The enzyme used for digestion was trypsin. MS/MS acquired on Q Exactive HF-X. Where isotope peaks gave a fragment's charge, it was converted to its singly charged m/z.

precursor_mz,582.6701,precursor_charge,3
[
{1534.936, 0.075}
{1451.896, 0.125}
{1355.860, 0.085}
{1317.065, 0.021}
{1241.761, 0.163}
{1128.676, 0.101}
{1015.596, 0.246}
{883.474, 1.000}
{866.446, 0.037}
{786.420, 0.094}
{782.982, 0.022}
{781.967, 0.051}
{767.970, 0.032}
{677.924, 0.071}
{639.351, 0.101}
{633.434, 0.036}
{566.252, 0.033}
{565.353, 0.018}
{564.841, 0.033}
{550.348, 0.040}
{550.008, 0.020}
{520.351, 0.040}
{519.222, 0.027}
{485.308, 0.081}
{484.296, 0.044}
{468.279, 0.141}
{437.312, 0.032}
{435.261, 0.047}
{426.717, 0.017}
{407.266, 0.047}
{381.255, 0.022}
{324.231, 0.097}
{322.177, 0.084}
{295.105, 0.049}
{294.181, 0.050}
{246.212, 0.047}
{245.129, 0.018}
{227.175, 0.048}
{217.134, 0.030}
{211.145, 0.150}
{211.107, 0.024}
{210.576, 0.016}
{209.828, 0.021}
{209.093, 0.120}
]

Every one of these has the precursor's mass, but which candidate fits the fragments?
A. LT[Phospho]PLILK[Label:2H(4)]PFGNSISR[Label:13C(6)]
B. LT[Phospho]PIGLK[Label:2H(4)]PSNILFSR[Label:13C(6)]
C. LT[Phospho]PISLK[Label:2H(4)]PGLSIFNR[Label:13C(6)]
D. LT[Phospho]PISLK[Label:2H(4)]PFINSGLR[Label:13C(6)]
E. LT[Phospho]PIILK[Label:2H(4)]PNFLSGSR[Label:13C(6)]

Option A: LT[Phospho]PLILK[Label:2H(4)]PFGNSISR[Label:13C(6)]. Matched b and y fragment ions: 11 for A, 4 for B, 4 for C, 4 for D and 9 for E.

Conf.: very high, 99%
Peak identities: int PL 211.15, int PF-CO 217.13, int LI 227.18, int PF 245.13, int LK[Label:2H(4)] 246.21, b3-H3PO4 294.18, b2 295.11, int PLI 324.23, y3 381.26, b4-H3PO4 407.27, int PLIL 437.31, b5-H3PO4 520.35, precursor-H3PO4+++ 550.01, y10++ 564.84, b6-H3PO4 633.43, y6 639.35, y12++ 677.92, y14-H3PO4++ 767.97, y7 786.42, y8-NH3 866.45, y8 883.47, y9 1015.60, y10 1128.68, y11 1241.76, y13 1451.90, y14-H3PO4 1534.94